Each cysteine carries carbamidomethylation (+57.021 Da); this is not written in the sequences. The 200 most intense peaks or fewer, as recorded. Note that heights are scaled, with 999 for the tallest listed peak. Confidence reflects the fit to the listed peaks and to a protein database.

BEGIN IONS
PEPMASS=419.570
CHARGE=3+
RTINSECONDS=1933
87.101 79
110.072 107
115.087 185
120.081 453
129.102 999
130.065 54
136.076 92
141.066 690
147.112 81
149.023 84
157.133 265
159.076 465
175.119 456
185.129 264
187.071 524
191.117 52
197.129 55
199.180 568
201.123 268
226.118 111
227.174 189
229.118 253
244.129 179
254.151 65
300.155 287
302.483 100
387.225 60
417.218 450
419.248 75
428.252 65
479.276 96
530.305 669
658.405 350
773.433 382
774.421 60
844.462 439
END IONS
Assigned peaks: 175.119 y1 +R, 417.218 y3 +NQ, 530.305 y4 +L, 658.405 y5 +K, 773.433 y6 +D, 844.462 y7 +A, 479.276 y8++ +L, 187.071 b2 +AD, 300.155 b3 +L, 159.076 a2, 157.133 int(LA-CO), 185.129 int(LA), 199.180 int(LL-CO), 201.123 int(DL-CO), 227.174 int(LL), 229.118 int(DL), 244.129 int(DK), 428.252 int(LADK)
Top candidate: ADLLADKLNQR, probability 99%
Modified residues: none
Elemental formula: C53H93N17O18
Theoretical neutral mass: 1255.6884 Da
Bond coverage: 8 of 10
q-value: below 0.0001

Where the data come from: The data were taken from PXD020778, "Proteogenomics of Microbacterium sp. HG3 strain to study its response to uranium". The specimen is from Microbacterium sp. The proteins had been digested by trypsin. Source instrument: Q Exactive HF.